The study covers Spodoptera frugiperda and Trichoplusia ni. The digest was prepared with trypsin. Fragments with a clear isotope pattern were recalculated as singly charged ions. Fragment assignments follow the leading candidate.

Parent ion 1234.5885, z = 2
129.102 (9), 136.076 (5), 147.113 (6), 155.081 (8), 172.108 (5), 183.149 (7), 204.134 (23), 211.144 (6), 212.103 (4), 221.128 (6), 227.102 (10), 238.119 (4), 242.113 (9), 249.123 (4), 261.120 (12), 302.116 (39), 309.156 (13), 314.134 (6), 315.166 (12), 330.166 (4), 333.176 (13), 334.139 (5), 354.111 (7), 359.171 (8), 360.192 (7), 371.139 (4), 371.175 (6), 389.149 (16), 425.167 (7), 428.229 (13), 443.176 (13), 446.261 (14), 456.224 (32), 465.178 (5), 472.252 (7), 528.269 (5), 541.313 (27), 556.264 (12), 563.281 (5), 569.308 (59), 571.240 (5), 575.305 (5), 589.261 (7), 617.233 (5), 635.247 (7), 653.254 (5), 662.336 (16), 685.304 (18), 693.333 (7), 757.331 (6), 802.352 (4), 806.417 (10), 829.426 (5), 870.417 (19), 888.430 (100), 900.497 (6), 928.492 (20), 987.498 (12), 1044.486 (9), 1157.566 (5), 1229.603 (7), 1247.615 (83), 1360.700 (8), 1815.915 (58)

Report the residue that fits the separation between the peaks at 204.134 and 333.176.
The gap amounts to 129.042; the matching residue is glutamate (E) at residue mass 129.043.

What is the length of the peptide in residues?
22 amino acid residues.

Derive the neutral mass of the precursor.
2467.162 Da; that is (m/z − 1.00728) times 2.

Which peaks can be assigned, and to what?
y(1) +K (147.113) | y(2) +G (204.134) | y(3) +E (333.176) | y(4) +L (446.261) | y(5) +E (575.305) | y(6) +S (662.336) | y(8) +PE (888.430) | y(9) +V (987.498) | y(11) +PY (1247.615) | y(12) +I (1360.700) | y(16) (1815.915) | b(6) (653.254) | y(1)-H2O (129.102) | y(3)-H2O (315.166) | y(8)-H2O (870.417) | y(11)-H2O (1229.603) | b(3)-H2O (334.139) | b(6)-CH4SO (589.261) | b(6)-H2O (635.247) | b(11)-CH4SO (1157.566) | internal PG (155.081) | internal IP-CO (183.149) | internal IP (211.144) | internal PN (212.103) | internal PE (227.102) | internal SPG (242.113) | internal PGM(ox) (302.116) | internal PPN (309.156) | internal PES (314.134) | internal SEL (330.166) | internal PNF (359.171) | internal PYV (360.192) | internal SPGM(ox) (389.149) | internal PESE (443.176) | internal PPNF (456.224) | internal PNFI (472.252) | internal PESEL (556.264) | internal PPNFI (569.308) | internal PESELE (685.304) | imm Y (136.076)

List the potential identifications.
YTSPGM(ox)PPNFIPYVPESELEGK
Conf.: 0.99
Alternative assignments: none in contention

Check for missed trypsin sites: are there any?
None.

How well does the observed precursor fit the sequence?
m/z calculated: 1234.5881. Resulting error: +0.3 ppm.